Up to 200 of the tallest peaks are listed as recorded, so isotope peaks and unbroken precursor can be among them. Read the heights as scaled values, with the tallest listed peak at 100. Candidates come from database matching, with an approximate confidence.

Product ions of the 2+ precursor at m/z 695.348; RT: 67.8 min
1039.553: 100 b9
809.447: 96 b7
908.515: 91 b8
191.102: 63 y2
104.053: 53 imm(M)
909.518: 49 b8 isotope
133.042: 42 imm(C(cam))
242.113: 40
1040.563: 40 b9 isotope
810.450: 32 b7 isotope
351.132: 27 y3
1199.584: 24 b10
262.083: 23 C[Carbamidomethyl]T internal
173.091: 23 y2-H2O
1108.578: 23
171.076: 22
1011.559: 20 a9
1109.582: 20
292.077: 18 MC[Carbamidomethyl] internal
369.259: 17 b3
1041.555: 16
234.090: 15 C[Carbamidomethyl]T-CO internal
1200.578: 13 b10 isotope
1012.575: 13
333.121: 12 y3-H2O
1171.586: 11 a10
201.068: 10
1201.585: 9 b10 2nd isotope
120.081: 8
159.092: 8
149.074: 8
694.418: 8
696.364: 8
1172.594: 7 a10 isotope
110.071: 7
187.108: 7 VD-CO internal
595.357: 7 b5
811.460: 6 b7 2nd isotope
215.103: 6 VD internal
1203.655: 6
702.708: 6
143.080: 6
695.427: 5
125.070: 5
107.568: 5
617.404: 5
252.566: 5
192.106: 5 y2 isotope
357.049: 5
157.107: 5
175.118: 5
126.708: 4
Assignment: LVRPEVDVMC[Carbamidomethyl]TA
Reliability: confident, 99%
PTMs: carbamidomethylation on C10
Calculated mass: 1388.6792 Da
Share of listed intensity explained: 76%
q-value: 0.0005
From protein: Albumin (ALB, P02768)
Protein positions: 139-150
Organism: Homo sapiens
Cleavage: one end was not made by the enzyme
Order not fixed by the main ion series: L1-R3, P4-E5, V6-D7, T11-A12

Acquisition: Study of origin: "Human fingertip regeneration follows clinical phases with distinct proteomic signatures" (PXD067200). The analysed material came from Homo sapiens. The sample: material: wound fluid; clinical group: fingertip amputation wound; treatment: silicone finger cap. Proteins were cut into peptides with trypsin. The instrument in this experiment was Q Exactive HF.